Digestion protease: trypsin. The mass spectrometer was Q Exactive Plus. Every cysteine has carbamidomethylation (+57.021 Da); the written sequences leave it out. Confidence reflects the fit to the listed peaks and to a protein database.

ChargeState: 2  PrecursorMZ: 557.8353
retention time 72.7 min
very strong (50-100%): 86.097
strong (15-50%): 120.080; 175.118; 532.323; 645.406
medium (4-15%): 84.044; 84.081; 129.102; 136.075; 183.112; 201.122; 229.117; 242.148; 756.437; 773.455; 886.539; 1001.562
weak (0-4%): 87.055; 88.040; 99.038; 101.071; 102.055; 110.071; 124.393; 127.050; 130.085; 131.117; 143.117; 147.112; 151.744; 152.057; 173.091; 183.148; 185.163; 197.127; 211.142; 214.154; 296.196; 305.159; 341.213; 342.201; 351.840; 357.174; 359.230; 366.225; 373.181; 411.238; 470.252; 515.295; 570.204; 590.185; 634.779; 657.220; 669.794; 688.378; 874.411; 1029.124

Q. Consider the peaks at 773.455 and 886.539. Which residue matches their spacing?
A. Gap: 113.084 | Match: leucine or isoleucine (L/I) | Residue mass: 113.084

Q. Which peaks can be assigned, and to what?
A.
86.097	immonium L/I
532.323	y(4)
645.406	y(5)
120.080	immonium F
175.118	y(1)
229.117	b(2)
201.122	a(2)
242.148	internal LQ
773.455	y(6)
1001.562	y(8)
886.539	y(7)
84.044	immonium Q-17
756.437	y(6)-17
101.071	immonium Q
211.142	internal LP
183.148	internal LP-28
515.295	y(4)-17
342.201	b(3)
305.159	y(2)-17
357.174	internal DLQ
88.040	immonium D
470.252	b(4)
214.154	internal LQ-28

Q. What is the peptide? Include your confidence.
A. LDLQLPLFR (99%)

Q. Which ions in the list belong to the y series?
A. y1, y4, y5, y6, y7 and y8.

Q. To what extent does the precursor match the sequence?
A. The mass error is +1.3 ppm, as the calculated m/z is 557.8346.